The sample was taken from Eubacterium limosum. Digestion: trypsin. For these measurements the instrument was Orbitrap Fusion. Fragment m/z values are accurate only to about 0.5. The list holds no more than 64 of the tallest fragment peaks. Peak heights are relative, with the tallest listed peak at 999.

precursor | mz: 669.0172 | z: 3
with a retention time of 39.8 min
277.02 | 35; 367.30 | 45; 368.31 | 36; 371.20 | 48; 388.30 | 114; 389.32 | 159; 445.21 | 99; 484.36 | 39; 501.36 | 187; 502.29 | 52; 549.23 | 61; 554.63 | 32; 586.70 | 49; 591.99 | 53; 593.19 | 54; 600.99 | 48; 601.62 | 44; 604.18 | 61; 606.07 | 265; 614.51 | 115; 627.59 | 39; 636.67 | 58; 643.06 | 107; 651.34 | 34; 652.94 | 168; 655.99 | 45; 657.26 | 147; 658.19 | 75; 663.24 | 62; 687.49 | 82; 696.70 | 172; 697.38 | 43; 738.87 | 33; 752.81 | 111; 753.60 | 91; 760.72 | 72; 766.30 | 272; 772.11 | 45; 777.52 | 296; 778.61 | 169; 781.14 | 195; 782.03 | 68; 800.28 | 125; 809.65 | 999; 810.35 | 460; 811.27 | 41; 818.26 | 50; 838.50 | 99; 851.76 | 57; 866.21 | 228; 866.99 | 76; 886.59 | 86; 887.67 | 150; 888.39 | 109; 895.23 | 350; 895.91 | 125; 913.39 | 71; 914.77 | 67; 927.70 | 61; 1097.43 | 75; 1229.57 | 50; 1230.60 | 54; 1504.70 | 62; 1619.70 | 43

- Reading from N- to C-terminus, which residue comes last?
  Lysine, i.e. K.

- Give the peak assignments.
  388.30: y3 | 501.36: y4 | 614.51: y5 | 777.52: y6 | 389.32: y6++ | 781.14: y13++ | 838.50: y14++ | 895.23: y15++ | 445.21: b4 | 800.28: b7 | 913.39: b8 | 696.70: b12++ | 1504.70: b13 | 752.81: b13++ | 809.65: b14++ | 866.21: b15++ | 371.20: y3-NH3 | 484.36: y4-NH3 | 772.11: y13-H2O++ | 1097.43: b10-H2O | 549.23: b10-H2O++ | 606.07: b11-H2O++ | 687.49: b12-H2O++ | 502.29: y4 13C | 778.61: y6 13C

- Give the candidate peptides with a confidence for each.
  TDLDPEEIDSIYLLLQK (99%)

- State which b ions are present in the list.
  b4, b7, b8, b12, b13, b14 and b15.